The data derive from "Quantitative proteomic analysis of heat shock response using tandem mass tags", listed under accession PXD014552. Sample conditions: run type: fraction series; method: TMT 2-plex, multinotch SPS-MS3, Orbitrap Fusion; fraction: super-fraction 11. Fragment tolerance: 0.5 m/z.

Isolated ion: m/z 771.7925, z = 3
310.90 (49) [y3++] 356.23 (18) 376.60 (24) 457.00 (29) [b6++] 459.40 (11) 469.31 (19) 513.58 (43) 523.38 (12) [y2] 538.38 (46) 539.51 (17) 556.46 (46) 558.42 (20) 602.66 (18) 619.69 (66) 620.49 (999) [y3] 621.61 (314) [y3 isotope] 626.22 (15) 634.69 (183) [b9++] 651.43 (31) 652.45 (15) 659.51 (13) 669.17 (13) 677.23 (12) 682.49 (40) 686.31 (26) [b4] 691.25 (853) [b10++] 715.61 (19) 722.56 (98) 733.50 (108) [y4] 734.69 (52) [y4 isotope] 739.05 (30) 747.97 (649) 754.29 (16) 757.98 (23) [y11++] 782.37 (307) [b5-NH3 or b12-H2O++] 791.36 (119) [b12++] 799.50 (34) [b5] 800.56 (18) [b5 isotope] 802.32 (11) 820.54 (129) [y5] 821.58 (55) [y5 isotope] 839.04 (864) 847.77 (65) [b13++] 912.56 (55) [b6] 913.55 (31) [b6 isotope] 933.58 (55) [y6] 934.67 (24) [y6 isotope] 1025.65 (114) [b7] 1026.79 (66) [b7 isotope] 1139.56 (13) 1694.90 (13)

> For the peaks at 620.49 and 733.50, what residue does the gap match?
The observed gap, 113.01, agrees with the residue mass of leucine or isoleucine (L/I), 113.08.

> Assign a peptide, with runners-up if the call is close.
{"[+229.1629]-DNVQLLINQLLSLPM[+15.9949]K[+229.1629]": "99%"}

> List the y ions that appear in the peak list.
y2, y3, y4, y5, y6 and y11.

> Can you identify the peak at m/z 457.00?
It is b6++ at m/z 457.00: the first 6 residues (DNVQLL), charge 2+.

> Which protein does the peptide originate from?
Regulator of ribosome biosynthesis (RRS1, Q08746), residues 56 to 71.

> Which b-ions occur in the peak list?
b4, b5, b6, b7, b9, b10, b12 and b13.